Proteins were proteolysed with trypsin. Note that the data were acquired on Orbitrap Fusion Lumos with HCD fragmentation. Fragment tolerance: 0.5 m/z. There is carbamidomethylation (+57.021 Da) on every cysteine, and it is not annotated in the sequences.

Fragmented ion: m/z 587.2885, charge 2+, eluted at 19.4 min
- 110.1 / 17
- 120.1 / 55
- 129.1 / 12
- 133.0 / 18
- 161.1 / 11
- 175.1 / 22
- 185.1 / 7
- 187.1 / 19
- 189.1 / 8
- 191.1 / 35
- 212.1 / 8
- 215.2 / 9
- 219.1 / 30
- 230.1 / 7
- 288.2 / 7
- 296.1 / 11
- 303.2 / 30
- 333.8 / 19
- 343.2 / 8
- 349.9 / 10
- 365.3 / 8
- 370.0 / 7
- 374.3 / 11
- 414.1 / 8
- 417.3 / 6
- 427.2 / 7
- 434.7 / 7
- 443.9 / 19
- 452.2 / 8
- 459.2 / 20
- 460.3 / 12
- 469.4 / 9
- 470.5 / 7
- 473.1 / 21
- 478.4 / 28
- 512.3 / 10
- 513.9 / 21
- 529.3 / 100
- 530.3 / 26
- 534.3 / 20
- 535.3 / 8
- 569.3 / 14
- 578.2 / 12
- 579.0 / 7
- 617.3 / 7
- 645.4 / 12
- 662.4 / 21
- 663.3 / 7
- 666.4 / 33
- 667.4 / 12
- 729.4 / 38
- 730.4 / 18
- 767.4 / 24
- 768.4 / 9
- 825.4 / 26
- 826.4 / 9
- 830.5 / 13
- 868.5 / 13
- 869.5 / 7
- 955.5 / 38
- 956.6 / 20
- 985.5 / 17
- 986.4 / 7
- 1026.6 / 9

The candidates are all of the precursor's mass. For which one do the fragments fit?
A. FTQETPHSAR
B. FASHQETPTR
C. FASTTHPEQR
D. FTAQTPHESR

Final answer: C, FASTTHPEQR. For the b and y ions, the match counts are 4 for A, 8 for B, 14 for C and 3 for D.

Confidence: very high, 99%
Ion assignments:
- 110.1: immonium H
- 175.1: y(1)
- 191.1: a(2)
- 219.1: b(2)
- 288.2: b(3)-H2O
- 303.2: y(2)
- 333.8: y(5)++
- 434.7: y(7)++
- 478.4: y(8)++
- 512.3: y(4)-NH3
- 513.9: y(9)++
- 529.3: y(4)
- 530.3: y(4) iso1
- 617.3: a(6)
- 645.4: b(6)
- 666.4: y(5)
- 667.4: y(5) iso1
- 767.4: y(6)
- 768.4: y(6) iso1
- 868.5: y(7)
- 869.5: y(7) iso1
- 955.5: y(8)
- 956.6: y(8) iso1
- 1026.6: y(9)